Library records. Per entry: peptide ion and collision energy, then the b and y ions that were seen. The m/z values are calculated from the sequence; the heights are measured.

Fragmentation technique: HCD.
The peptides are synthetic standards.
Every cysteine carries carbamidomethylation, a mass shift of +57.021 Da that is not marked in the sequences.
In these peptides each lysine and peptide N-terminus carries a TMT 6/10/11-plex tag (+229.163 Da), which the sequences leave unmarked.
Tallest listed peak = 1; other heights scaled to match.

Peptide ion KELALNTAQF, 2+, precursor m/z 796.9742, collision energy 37
• 166.086;0.06 = y1
• 294.145;0.05 = y2
• 365.182;0.01 = y3
• 507.342;0.42 = b5^2
• 564.363;1.00 = b6^2
• 587.428;0.12 = b1
• 614.887;0.50 = b7^2
• 650.405;0.22 = b8^2
• 714.435;0.09 = b9^2
• 716.471;0.19 = b2
• 829.555;0.21 = b3
• 900.592;0.34 = b4
• 1013.676;0.17 = b5
• 1127.719;0.26 = b6
• 1228.767;0.08 = b7
• 1299.804;0.06 = b8

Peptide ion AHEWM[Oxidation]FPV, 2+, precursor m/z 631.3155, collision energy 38
• 215.139;1.00 = y2
• 301.207;0.07 = b1
• 362.207;0.10 = y3
• 377.198;0.47 = b4^2
• 438.266;0.23 = b2
• 450.715;0.60 = b5^2
• 524.250;0.03 = b6^2
• 567.309;0.47 = b3
• 753.388;0.23 = b4
• 900.424;0.15 = b5
• 1047.492;0.03 = b6

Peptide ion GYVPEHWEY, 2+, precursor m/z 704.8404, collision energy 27
• 311.124;0.01 = y2
• 450.255;0.05 = b2
• 456.742;1.00 = b6^2
• 497.203;0.08 = y3
• 549.323;0.33 = b3
• 549.782;0.56 = b7^2
• 614.303;0.98 = b8^2
• 634.262;0.08 = y4
• 646.376;0.01 = b4
• 775.419;0.55 = b5
• 860.357;0.08 = y6
• 912.478;0.40 = b6
• 1098.557;0.01 = b7

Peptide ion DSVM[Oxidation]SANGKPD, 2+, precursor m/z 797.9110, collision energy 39
• 231.098;0.21 = y2
• 345.197;1.00 = b1
• 432.229;0.85 = b2
• 531.298;0.73 = b3
• 588.355;0.10 = y3
• 645.377;0.38 = y4
• 678.333;0.15 = b4
• 682.866;0.60 = b9^2
• 731.392;0.04 = b10^2
• 759.420;0.27 = y5
• 830.457;0.33 = y6
• 836.402;0.06 = b6
• 917.489;0.33 = y7
• 950.445;0.06 = b7
• 1007.467;0.04 = b8
• 1064.524;0.06 = y8
• 1250.625;0.02 = y10

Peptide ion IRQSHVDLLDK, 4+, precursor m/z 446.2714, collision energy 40
• 250.181;0.02 = b2^2
• 284.506;0.04 = b5^3
• 314.211;0.02 = b3^2
• 343.254;0.02 = b1
• 355.872;0.21 = b7^3
• 357.727;0.07 = b4^2
• 376.276;0.44 = y1
• 426.256;0.51 = b5^2
• 475.790;0.10 = b6^2
• 491.303;0.54 = y2
• 499.355;0.02 = b2
• 533.304;1.00 = b7^2
• 534.816;0.01 = y7^2
• 589.846;0.03 = b8^2
• 604.387;0.11 = y3
• 714.446;0.04 = b4
• 717.471;0.02 = y4
• 851.505;0.04 = b5

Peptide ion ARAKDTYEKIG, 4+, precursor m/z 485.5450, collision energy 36
• 334.215;1.00 = b5^3
• 422.252;0.04 = b7^3
• 465.266;0.07 = b8^3
• 500.819;0.04 = b5^2
• 546.381;0.07 = y3
• 584.352;0.07 = b9^3
• 675.424;0.04 = y4
• 697.396;0.02 = b8^2
• 939.535;0.16 = y6